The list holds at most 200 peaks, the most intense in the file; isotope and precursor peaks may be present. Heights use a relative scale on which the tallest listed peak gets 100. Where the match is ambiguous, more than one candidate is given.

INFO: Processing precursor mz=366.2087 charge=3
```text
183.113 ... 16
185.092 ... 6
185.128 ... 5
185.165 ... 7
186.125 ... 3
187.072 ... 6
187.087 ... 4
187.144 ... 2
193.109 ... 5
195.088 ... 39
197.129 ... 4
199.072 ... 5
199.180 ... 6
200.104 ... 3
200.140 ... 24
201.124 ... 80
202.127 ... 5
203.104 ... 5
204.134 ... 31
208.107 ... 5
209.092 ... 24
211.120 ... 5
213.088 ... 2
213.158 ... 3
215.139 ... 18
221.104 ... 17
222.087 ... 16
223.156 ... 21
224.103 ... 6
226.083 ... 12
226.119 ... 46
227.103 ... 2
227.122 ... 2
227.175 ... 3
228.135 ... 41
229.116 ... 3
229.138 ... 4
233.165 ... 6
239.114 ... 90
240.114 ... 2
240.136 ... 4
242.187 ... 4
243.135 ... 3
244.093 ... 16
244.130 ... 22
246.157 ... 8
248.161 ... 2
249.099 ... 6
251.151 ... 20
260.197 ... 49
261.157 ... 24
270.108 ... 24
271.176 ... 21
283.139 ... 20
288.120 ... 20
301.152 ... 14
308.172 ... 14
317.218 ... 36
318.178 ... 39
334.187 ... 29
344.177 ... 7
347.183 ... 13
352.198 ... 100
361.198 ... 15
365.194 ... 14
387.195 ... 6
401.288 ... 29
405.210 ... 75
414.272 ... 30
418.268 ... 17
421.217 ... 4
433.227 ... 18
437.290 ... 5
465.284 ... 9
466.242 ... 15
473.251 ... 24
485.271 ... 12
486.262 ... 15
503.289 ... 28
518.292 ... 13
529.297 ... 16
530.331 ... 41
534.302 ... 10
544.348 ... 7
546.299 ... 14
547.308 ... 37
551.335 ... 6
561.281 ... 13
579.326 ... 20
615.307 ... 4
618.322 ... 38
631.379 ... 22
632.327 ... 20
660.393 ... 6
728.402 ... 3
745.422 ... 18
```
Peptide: HLSQLTVGNK, fairly high, 90%
Formula: C47H81N15O15 | Share of listed intensity explained: 13% | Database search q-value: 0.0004 | Order not fixed by the main ion series: H1-L2, S3-Q4, T6-V7, N9-K10
Fragment assignments: a2 = 223.156, y2-NH3 = 244.130, b2 = 251.151, y2 = 261.157, y3-NH3 = 301.152, y3 = 318.178, b4 = 466.242, y5 = 518.292, a5 = 551.335, b5 = 579.326, y6 = 631.379

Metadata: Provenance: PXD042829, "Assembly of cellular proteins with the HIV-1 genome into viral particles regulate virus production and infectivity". The biological source of the sample is Homo sapiens. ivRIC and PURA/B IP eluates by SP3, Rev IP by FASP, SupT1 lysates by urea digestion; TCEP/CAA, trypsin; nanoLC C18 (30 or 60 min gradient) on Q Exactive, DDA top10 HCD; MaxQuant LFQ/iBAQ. Experimental condition: strain: SupT1; material: whole-cell lysate; dataset: whole-cell proteome. Protein cleavage by trypsin. MS/MS acquired on Q Exactive. Fragments with a clear isotope pattern were recalculated as singly charged ions.